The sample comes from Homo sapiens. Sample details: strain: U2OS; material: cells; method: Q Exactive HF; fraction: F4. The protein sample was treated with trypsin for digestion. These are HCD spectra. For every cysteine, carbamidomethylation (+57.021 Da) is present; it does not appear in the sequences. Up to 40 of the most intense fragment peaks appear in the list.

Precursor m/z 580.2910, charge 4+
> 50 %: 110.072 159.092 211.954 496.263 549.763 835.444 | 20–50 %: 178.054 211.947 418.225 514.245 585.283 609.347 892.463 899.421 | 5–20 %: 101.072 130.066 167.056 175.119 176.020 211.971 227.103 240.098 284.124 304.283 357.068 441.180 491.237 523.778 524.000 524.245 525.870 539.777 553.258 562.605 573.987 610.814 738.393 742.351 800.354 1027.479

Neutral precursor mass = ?
2317.135 Da, i.e. (m/z − 1.00728) × 4.

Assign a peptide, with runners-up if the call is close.
PADRTDGSVQAAAWGPELPSHR
How sure: 99%

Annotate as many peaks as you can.
101.07 [immonium Q], 110.07 [immonium H], 159.09 [immonium W], 175.12 [y1+], 227.10 [internal PE], 284.12 [b3+], 418.23 [y7++], 496.26 [y4+], 514.25 [b10++], 524.25 [b5-NH3+], 539.78 [y9++], 549.76 [b11++], 585.28 [b12++], 609.35 [y5+], 610.81 [y11++], 738.39 [y6+], 742.35 [b15++], 800.35 [b8+], 835.44 [y7+], 892.46 [y8+], 899.42 [b9+], 1027.48 [b10+]

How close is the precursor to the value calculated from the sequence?
A theoretical m/z of 580.2873 puts the error at +6.4 ppm.